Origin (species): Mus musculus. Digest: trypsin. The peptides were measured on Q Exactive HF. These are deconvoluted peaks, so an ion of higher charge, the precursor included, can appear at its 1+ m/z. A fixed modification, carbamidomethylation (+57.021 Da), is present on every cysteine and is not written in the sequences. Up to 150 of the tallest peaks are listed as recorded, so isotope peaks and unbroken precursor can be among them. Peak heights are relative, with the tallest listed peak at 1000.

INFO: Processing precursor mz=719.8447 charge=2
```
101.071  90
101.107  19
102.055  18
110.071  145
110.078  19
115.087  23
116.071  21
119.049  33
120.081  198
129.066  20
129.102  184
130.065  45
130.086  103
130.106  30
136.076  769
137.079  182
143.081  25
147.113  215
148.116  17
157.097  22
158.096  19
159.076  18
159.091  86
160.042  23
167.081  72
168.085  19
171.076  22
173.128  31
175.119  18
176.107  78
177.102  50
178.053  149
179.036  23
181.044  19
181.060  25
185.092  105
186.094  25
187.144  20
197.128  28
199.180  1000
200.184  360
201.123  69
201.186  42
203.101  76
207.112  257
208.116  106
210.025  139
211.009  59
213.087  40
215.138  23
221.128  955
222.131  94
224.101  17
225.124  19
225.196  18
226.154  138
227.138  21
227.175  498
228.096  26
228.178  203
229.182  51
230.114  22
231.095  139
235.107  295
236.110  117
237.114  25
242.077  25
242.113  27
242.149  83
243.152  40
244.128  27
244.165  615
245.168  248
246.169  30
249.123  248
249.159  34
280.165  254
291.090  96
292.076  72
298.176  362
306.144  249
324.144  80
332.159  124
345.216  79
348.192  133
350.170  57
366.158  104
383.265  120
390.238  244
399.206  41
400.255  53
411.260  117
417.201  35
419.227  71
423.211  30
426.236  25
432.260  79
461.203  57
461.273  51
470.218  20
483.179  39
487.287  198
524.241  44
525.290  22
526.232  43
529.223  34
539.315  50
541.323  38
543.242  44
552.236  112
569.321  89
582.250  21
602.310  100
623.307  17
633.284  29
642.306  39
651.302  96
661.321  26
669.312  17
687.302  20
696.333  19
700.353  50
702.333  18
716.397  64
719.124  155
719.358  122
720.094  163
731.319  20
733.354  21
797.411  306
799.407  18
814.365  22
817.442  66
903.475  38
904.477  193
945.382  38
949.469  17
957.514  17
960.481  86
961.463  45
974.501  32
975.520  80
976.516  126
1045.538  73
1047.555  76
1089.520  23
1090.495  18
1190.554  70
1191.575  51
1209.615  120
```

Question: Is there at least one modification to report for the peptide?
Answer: No, there is none to report.

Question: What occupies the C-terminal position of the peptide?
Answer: K (lysine).

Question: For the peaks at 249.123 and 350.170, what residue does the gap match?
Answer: The gap amounts to 101.047; the matching residue is threonine (T) at residue mass 101.048.

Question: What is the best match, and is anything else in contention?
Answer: TFTEYPMHWVK, probability 0.99

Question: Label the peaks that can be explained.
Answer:
mz,ion
221.128,a2
136.076,immonium Y
797.411,y6
249.123,b2
147.113,y1
120.081,immonium F
129.102,y1-H2O
137.079,immonium Y iso1
110.071,immonium H
332.159,b3-H2O
552.236,internal PMHW
366.158,internal PMH
130.086,y1-NH3
651.302,internal PMHWV
222.131,a2 iso1
569.321,y4
159.091,immonium W
960.481,y7
432.260,y3
1190.554,y9
461.203,b4-H2O
350.170,b3
700.353,y5
399.206,y6^2
529.223,internal YPMH
423.211,internal HWV
130.106,y1-H2O iso1
1089.520,y8
101.107,immonium K
102.055,immonium E
669.312,y10^2
148.116,y1 iso1